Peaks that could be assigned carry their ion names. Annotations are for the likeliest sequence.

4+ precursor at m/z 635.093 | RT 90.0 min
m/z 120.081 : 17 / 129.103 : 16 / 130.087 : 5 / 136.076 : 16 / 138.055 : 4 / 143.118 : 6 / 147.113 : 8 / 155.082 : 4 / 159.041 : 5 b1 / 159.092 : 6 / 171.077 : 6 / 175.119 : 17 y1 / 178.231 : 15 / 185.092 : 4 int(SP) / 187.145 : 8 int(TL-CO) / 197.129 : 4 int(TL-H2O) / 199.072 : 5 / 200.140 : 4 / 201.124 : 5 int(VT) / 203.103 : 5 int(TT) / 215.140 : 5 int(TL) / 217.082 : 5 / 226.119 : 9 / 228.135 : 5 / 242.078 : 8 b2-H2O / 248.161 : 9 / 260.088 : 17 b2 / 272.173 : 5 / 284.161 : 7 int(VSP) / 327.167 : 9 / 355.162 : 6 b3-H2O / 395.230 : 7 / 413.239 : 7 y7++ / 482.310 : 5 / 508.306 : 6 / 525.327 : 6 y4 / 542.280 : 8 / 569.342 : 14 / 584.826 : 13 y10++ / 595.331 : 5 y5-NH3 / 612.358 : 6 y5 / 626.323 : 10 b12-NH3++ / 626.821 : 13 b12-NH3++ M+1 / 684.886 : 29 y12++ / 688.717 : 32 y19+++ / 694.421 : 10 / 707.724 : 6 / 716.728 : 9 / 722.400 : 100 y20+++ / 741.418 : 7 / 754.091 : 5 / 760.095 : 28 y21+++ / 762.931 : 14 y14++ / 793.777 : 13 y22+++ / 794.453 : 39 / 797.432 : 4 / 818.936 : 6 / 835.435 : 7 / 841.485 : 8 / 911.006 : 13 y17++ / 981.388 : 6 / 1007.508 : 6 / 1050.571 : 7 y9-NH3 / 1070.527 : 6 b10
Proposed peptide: (carb)-DTLTSRPAQGVVTTLENVSPPRR
Confidence: 0.85
Lower-ranked matches: another sequence or form, 0.15
Intensity explained: 56%
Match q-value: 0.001
From protein: Fibronectin (FN1, P02751)
Position in protein: 1888-1910
Species: Homo sapiens

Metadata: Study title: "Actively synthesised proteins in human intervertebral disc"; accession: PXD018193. The sample was sourced from Homo sapiens. Experimental condition: material: nucleus pulposus; treatment: ex vivo explant culture with heavy arginine and lysine in hypoxia (1% oxygen); time: 7 days; medium: arginine- and lysine-free alpha-MEM with 10% dialysed FBS, Arg6 and Lys4. Enzyme: trypsin. Instrument = Orbitrap Fusion Lumos; fragmentation = HCD.